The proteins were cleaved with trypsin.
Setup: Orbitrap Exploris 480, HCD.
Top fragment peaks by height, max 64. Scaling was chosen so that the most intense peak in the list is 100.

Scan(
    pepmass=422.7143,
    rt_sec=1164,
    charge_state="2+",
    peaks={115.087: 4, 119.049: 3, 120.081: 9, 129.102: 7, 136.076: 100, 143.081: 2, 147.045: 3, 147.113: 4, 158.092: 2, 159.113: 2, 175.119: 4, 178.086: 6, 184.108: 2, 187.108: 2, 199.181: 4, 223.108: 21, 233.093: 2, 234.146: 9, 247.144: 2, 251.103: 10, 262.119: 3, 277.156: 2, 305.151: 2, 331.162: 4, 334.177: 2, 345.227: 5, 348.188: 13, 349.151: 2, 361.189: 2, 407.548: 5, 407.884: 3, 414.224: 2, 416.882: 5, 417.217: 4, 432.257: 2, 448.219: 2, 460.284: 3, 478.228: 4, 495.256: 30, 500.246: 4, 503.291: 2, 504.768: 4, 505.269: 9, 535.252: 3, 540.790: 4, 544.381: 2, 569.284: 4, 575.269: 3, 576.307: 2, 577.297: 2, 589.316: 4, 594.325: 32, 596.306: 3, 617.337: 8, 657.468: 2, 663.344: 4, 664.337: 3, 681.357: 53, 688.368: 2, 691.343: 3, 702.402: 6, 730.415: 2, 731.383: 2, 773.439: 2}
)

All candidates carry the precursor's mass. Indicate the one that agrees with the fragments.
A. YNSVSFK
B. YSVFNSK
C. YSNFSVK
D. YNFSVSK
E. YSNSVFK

B. Matched b and y ions stand at 2 for A, 7 for B, 4 for C, 3 for D and 4 for E.

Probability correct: 99%
Fragment annotation: imm. F = 120.081; y1-H2O = 129.102; imm. Y = 136.076; y1 = 147.113; int(SV-CO) = 159.113; int(SV) = 187.108; a2 = 223.108; b2-H2O = 233.093; y2 = 234.146; int(VF) = 247.144; b2 = 251.103; int(FN) = 262.119; y3-NH3 = 331.162; int(SVF) = 334.177; y3 = 348.188; int(FNS) = 349.151; int(VFN) = 361.189; int(SVFN) = 448.219; y4-NH3 = 478.228; y4 = 495.256; y5-NH3 = 577.297; y5 = 594.325; y6-H2O = 663.344; y6-NH3 = 664.337; y6 = 681.357